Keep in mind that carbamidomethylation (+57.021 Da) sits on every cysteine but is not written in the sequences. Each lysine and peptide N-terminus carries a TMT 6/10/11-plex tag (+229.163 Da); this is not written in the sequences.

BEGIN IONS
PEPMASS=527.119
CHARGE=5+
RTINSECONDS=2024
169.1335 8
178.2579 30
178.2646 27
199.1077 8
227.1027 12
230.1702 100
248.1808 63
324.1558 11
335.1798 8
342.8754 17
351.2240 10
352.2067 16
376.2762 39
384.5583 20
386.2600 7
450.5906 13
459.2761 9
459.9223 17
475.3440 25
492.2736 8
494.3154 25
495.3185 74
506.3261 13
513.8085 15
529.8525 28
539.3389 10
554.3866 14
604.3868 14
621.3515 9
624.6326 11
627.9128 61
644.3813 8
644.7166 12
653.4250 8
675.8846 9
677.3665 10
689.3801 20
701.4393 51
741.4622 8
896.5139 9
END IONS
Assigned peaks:
376.28	y1 +K
475.34	y2 +V
604.39	y3 +E
701.44	y4 +P
351.22	y4^2
529.85	y5^2 +K
627.91	y7^2 +PV
352.21	b5^3
384.56	b6^3 +P
689.38	b8^2 +PE
459.92	b8^3
492.27	b9^3 +P
644.38	b11^3 +VK
324.16	int(PPE)
554.39	int(PVK)
230.17	tag ion
644.72	b11^3+i
Possible sequences:
#1 HNSEKPPEPVKPEVK 99%
PTMs: only the fixed ones | Chemical formula: C108[13C]16H203N25[15N]4O32 | Calculated mass: 2630.5567 Da | Explained intensity: 53% | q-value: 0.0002 | Measured neutral mass: 2630.559 Da

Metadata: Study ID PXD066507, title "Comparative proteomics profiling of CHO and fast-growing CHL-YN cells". The origin of the sample is Cricetulus griseus. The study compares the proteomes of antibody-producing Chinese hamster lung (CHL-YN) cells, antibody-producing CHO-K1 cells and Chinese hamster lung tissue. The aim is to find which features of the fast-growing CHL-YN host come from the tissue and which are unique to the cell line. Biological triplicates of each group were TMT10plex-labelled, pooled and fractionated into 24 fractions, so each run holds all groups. The sample: tmt channels: CHO-K1-IgG cells, CHL-YN-IgG cells, lung tissue (triplicates); fraction: 12. Digestion of the proteins employed trypsin. These are HCD spectra acquired on Orbitrap Fusion Lumos.